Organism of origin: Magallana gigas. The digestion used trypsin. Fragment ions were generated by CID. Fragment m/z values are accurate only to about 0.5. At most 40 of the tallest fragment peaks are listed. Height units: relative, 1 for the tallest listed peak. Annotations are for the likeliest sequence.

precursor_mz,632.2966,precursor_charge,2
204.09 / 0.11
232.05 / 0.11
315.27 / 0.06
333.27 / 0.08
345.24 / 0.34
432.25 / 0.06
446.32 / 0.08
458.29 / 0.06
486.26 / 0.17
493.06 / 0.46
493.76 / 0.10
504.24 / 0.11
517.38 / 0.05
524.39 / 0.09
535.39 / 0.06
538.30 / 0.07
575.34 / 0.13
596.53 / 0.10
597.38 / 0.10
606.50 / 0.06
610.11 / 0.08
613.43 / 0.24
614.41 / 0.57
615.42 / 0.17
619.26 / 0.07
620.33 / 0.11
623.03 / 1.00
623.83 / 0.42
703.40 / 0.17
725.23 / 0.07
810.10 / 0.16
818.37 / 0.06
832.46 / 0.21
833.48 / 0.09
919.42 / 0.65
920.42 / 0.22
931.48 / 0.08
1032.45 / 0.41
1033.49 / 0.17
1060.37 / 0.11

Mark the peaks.
333.27 [y3 +EGK] | 446.32 [y4 +L] | 575.34 [y5 +E] | 703.40 [y6 +Q] | 832.46 [y7 +E] | 919.42 [y8 +S] | 1032.45 [y9 +L] | 232.05 [b2 +C[+57.0215]A] | 345.24 [b3 +L] | 432.25 [b4 +S] | 818.37 [b7 +EQE] | 931.48 [b8 +L] | 1060.37 [b9 +E] | 315.27 [y3-H2O] | 204.09 [y2 or a2] | 623.03 [prec-H2O++] | 833.48 [y7 isotope] | 920.42 [y8 isotope] | 1033.49 [y9 isotope]

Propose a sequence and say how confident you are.
C[+57.0215]ALSEQELEGK (prob. 99%)

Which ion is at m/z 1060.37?
For m/z 1060.37, the assignment is b9: the first 9 residues (CALSEQELE), charge 1+.

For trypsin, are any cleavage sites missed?
None were missed.

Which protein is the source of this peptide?
Sushi domain-containing protein 2 (CGI_10028828, K1R0I5), residues 230 to 240.

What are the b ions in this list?
b2, b3, b4, b7, b8 and b9.